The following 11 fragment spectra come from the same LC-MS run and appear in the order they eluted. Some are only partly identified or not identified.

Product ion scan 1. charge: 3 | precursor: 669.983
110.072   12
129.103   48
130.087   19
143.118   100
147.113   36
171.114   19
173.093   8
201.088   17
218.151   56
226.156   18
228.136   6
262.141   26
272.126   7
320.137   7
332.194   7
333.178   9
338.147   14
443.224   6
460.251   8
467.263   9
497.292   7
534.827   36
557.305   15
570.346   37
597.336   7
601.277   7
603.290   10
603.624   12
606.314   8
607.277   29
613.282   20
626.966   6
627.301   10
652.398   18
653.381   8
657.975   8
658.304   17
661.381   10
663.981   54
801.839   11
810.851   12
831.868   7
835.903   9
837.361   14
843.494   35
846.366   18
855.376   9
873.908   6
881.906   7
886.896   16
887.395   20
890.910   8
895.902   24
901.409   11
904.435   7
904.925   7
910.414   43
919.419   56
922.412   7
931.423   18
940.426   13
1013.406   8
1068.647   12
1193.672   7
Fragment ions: none made
Interpretation: unidentified

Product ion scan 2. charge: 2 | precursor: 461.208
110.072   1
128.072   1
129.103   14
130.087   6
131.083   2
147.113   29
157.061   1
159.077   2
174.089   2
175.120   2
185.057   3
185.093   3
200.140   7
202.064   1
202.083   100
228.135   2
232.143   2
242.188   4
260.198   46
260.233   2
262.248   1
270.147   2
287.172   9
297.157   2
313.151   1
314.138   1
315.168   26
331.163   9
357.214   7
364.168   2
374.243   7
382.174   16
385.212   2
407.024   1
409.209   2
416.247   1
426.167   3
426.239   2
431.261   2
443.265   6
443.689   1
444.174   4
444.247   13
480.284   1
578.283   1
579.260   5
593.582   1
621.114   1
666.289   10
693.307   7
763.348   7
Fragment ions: {"y1": 175.12, "y5": 579.26, "y6": 666.29, "y7": 763.35, "y7^2+": 382.17, "b2": 159.08, "a2": 131.08, "a3": 228.14}
Interpretation: ASPSSGMER
How sure: tentative
Next best: -

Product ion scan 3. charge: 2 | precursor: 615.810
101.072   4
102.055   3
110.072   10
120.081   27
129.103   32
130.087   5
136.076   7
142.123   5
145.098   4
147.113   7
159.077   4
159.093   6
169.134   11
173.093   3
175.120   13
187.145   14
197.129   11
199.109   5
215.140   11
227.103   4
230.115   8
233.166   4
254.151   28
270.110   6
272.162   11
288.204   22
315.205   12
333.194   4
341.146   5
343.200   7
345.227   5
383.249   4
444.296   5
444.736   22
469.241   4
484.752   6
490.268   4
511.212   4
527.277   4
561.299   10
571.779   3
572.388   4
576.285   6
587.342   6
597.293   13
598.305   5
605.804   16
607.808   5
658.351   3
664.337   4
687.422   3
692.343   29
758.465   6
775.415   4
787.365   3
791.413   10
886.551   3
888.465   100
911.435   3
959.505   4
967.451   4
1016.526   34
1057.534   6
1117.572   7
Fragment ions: none made
Interpretation: unknown
Several fragments fit a peptide of similar m/z: LTGAPVMASDLR, charge 2, m/z 615.83; its peaks: y1 175.12, b2 215.14, b3 272.16, y2 288.20, b4 343.20, y5 561.30, y6 692.34, y7 791.41, y8 888.47, y10 1016.53, y11 1117.57

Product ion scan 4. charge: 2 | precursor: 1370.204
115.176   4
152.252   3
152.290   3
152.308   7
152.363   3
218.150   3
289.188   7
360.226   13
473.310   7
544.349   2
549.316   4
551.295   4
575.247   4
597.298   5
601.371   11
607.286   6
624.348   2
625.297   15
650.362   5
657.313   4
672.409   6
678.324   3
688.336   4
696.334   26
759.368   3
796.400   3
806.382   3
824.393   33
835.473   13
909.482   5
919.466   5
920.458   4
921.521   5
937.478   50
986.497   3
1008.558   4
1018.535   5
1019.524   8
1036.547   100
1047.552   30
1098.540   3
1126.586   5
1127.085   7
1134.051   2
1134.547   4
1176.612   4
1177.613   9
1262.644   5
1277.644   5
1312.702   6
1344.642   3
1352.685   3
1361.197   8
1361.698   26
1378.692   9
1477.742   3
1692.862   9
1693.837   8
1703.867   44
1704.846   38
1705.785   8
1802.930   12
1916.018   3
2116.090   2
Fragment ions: none made
Interpretation: no reliable match

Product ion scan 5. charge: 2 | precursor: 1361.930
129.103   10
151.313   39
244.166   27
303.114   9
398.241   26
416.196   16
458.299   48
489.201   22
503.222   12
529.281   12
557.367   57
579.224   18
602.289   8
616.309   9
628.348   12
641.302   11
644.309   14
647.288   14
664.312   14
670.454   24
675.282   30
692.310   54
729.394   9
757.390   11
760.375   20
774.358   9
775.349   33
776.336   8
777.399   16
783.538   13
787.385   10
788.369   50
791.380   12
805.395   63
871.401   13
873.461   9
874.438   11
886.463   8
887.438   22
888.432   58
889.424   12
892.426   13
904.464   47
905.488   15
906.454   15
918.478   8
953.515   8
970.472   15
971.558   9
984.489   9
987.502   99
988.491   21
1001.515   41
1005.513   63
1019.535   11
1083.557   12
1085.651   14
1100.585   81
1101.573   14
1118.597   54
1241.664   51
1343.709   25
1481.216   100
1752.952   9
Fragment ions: none made
Interpretation: unidentified

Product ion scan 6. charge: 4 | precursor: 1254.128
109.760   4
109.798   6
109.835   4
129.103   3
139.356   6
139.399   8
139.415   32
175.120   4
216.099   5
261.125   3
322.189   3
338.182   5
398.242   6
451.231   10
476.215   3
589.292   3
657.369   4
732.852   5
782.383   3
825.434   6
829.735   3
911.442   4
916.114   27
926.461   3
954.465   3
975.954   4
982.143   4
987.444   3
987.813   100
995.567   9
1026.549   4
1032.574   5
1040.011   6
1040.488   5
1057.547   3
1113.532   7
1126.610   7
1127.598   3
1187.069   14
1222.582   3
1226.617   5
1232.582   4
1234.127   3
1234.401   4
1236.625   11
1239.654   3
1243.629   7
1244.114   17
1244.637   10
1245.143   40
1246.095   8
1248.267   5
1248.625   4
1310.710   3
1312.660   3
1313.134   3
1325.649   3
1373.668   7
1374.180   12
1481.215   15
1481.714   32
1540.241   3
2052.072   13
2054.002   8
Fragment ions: {"y1": 175.12, "y21^2+": 1373.67, "y21^3+": 916.11, "y23^2+": 1481.71, "y29^3+": 1226.62, "b16": 2052.07, "b16^2+": 1026.55, "b33-NH3^2+": 2054.00, "y21^2+ isotope": 1374.18}
Interpretation: RPLPWREHYTPYGVWISEIMLQQTQMERGVDYYLRWMER
How sure: tentative
Next best: -

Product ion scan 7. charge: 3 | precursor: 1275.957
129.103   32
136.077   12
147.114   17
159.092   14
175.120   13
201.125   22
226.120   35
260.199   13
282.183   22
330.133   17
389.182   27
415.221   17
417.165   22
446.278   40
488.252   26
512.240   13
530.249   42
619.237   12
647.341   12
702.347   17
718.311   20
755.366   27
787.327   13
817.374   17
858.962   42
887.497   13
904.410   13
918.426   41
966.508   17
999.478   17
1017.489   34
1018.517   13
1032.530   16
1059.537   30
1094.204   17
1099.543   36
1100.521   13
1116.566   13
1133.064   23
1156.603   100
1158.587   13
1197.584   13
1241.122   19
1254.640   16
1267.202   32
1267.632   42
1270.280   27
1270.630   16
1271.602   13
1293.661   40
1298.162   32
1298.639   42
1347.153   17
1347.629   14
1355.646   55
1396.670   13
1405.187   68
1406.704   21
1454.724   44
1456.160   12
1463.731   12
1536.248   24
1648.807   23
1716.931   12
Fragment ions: none made
Interpretation: unidentified

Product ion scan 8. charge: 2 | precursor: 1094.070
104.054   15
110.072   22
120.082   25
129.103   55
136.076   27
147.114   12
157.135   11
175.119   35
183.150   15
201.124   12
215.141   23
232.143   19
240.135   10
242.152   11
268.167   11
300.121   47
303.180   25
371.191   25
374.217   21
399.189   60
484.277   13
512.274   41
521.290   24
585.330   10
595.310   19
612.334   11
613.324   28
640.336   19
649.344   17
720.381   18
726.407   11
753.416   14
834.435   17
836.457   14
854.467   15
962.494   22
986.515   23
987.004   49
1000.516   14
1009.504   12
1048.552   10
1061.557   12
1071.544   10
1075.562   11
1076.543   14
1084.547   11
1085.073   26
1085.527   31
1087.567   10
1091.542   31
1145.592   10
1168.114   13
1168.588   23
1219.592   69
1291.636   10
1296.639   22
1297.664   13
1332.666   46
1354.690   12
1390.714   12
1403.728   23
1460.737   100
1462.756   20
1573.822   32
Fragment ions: none made
Interpretation: unidentified
Several fragments fit a peptide of similar m/z: LTPSDVIGAIQEQNAQFAAGR, charge 2, m/z 1093.57; its peaks: y1 175.12, y2 232.14, y3 303.18, y4 374.22, b6 613.32, y6 649.34, y7 720.38, b7 726.41, b9 854.47, y12 1332.67

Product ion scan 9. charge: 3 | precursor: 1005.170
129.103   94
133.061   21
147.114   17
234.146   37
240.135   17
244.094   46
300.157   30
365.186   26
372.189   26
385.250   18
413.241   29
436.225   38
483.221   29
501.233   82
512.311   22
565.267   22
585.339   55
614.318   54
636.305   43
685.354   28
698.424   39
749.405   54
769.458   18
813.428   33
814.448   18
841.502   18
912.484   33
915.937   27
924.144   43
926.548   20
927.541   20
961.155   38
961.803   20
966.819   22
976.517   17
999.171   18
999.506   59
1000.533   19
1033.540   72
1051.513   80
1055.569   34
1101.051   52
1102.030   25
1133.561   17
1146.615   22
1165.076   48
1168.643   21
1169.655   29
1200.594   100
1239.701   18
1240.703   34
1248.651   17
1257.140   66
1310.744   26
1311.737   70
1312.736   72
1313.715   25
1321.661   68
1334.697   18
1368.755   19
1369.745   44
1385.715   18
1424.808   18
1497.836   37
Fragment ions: none made
Interpretation: no confident match
Several fragments fit a peptide of similar m/z: LADLVKEALELDIPAELR, charge 2, m/z 1004.58; its peaks: b3 300.16, b4 413.24, b5 512.31, y5 585.34, y6 698.42, y9 1055.57, y11 1239.70

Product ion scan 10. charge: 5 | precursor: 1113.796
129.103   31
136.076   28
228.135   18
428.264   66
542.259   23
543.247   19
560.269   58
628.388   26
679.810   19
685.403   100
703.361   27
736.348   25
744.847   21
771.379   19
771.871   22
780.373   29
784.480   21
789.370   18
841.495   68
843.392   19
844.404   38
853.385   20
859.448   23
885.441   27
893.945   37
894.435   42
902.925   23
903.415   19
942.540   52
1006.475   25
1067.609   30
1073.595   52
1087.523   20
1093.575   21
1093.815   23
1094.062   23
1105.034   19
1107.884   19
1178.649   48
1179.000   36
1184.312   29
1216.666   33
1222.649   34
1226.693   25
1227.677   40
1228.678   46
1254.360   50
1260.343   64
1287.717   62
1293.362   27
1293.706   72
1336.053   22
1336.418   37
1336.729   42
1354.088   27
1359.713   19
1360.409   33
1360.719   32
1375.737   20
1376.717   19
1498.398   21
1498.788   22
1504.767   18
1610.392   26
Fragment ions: none made
Interpretation: not identified

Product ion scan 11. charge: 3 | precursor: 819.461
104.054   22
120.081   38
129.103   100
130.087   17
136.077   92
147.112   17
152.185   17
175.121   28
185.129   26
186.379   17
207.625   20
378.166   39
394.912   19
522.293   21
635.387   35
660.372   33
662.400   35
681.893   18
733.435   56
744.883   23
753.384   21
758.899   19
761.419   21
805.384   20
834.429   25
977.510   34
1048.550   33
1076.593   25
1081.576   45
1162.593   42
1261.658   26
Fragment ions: none made
Interpretation: unidentified

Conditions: Organisms in this study: Nitratidesulfovibrio vulgaris str. Hildenborough and Methanococcus maripaludis S2. Recorded for this sample: material: whole cells; medium: CCMA medium, anaerobic, 37 °C; time: stationary phase. The proteins had been digested by trypsin. These are HCD spectra acquired on Orbitrap Exploris 480.